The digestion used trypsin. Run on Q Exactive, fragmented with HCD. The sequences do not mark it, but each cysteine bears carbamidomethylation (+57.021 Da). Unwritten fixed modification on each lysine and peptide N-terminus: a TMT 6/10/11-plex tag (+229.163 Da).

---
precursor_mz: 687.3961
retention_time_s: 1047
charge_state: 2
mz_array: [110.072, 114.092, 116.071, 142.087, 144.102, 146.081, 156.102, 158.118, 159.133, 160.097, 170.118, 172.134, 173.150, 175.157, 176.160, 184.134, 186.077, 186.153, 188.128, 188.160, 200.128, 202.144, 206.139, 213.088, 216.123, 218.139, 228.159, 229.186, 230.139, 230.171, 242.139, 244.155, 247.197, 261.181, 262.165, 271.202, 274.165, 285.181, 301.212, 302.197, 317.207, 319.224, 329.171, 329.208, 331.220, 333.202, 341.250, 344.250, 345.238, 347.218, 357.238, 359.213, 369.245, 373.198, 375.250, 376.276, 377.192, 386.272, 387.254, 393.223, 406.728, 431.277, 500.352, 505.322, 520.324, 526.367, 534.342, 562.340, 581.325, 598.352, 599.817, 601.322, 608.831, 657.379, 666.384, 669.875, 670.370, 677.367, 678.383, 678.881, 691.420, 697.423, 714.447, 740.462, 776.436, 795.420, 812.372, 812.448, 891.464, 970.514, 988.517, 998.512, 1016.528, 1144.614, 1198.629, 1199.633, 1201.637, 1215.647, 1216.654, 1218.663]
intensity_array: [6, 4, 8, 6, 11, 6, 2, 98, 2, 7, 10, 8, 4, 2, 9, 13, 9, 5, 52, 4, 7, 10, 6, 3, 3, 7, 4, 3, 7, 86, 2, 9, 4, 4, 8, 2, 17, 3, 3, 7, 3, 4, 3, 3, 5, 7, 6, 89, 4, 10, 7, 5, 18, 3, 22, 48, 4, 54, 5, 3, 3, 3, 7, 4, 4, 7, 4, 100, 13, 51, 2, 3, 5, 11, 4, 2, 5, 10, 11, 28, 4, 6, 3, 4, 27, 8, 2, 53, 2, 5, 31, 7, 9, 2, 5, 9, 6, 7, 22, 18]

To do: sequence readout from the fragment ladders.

Precursor m/z 687.3961, charge 2+, neutral mass 1372.778 Da.

y ladder, read from the C-terminal end, beginning with water plus a proton (19.018):
y1 376.276: +357.258 = K(+229.16)
y2 505.322: +129.046 = E
y3 562.340: +57.018 = G
y4 677.367: +115.027 = D
y5 776.436: +99.069 = V
y6 891.464: +115.028 = D
y7 988.517: +97.053 = P
From the last y ion up to MH+: 385.27 = R with the terminal +229.16

We read the b series from the N-terminus, starting from a proton (1.007):
b1 386.272: +385.265 = R with the terminal +229.16
b3 598.352: +212.080 = a gap that could be D + P
b4 697.423: +99.071 = V
b5 812.448: +115.025 = D
b? 998.512: +186.064 = a gap that could be W, or A + D, or E + G
Remaining mass between the last b ion and MH+ - H2O: 357.26 = K(+229.16)

The spectrum is assigned to RPDVDGEK, calculated mass 1372.772 Da.

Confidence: near certain, 99%
Assigned peaks: 376.276 y1+; 505.322 y2+; 562.340 y3+; 677.367 y4+; 776.436 y5+; 891.464 y6+; 988.517 y7+; 386.272 b1+; 598.352 b3+; 697.423 b4+; 812.448 b5+; 406.728 b5++; 998.512 b7+; 970.514 y7-H2O+; 581.325 b3-NH3+; 795.420 b5-NH3+; 678.383 prec-H2O++; 678.881 prec-NH3++; 230.171 whole tag